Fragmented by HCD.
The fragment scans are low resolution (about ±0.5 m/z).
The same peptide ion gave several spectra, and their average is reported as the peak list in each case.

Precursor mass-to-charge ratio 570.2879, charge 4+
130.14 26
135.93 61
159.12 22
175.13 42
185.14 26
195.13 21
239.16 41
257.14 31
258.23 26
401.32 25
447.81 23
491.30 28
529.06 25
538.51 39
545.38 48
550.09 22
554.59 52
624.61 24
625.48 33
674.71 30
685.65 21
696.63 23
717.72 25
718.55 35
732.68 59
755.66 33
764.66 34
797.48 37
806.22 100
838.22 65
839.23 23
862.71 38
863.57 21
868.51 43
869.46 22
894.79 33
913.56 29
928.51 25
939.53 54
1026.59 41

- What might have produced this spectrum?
  THDHIFASRPWSM(+15.99)ASHILR
Match probability: 0.99

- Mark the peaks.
  175.13: y1 +R | 401.32: y3 +IL | 538.51: y4 +H | 625.48: y5 +S | 696.63: y6 +A | 685.65: y11++ | 764.66: y13++ +AS | 838.22: y14++ +F | 894.79: y15++ +I | 239.16: b2 +TH | 491.30: b4 +DH | 718.55: b12++ | 939.53: b16++ | 913.56: y8-NH3 | 550.09: y9-H2O++ | 159.12: W immonium

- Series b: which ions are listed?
  b2, b4, b12 and b16.

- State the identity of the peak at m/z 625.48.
  m/z 625.48, ion y5, the last 5 residues (SHILR), charge 1+.

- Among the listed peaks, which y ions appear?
  y1, y3, y4, y5, y6, y11, y13, y14 and y15.